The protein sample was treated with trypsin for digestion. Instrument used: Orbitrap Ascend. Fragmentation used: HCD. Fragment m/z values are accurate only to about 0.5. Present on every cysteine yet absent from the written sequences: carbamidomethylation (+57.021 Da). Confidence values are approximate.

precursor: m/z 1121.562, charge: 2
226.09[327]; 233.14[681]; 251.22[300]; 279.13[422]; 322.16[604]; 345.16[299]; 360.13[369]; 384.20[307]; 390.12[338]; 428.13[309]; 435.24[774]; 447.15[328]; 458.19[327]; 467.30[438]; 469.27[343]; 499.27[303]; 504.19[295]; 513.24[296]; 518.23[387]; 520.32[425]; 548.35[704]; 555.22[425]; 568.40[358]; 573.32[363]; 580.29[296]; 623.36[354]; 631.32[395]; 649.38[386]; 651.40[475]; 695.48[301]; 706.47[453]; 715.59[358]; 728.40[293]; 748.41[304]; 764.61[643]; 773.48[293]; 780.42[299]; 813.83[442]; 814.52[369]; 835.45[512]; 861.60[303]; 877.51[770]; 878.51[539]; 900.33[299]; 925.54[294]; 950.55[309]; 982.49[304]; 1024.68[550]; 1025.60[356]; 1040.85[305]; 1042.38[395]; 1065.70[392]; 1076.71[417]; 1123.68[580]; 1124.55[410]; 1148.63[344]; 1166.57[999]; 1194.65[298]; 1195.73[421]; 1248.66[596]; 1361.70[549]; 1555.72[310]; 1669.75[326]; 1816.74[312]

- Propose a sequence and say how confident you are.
  IHALITGPFDTPYEGGFFLF [very strong, 99%]

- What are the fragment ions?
  - 1166.57: b11
- 435.24: b4
- 548.35: b5
- 233.14: b2-H2O
- 322.16: b3
- 706.47: b7
- 520.32: a5
- 555.22: y4-H2O
- 279.13: y2
- 631.32: b6-H2O
- 649.38: b6
- 573.32: y4
- 1148.63: b11-H2O
- 1669.75: b16
- 1816.74: b17
- 1555.72: b14
- 950.55: b9
- 982.49: b18(2+)
- 251.22: b2
- 580.29: y10-H2O(2+)

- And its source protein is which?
  Ubiquitin-conjugating enzyme E2 Z (UBE2Z, Q9H832), residues 131 to 150.

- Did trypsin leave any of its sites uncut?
  No site was missed.